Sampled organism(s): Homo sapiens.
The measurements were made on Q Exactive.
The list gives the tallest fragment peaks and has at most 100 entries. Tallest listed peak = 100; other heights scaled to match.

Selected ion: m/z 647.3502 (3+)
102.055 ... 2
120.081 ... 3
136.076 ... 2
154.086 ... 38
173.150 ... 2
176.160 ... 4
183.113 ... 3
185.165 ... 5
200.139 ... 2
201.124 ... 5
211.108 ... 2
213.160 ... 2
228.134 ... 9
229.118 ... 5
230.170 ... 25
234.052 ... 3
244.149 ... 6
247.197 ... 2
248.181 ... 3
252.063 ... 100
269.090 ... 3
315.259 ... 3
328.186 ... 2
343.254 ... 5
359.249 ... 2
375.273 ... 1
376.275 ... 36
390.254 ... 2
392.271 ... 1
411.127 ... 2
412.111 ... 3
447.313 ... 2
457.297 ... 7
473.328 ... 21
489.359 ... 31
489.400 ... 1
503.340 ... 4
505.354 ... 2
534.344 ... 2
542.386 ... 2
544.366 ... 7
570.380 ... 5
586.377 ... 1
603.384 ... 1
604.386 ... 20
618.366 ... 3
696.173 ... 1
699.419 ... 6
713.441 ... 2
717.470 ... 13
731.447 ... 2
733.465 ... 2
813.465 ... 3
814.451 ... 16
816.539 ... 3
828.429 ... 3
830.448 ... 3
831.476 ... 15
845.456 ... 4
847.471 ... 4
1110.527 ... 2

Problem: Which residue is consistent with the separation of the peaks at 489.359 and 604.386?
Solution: The residue matching the gap of 115.027 is aspartate (D), residue mass 115.027.

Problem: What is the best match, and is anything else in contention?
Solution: (tmt)-LLDQMPS(ph)LEDLK(tmt)
Chance of being right: 90%

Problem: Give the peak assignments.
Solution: [(102.055, "immonium E"), (230.170, "cleaved tag"), (315.259, "a(1)"), (343.254, "b(1)"), (359.249, "y(1)-NH3"), (376.275, "y(1)"), (489.359, "y(2)"), (586.377, "y(3)-H2O"), (604.386, "y(3)"), (699.419, "b(4)")]

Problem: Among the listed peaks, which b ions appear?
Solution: b1 and b4.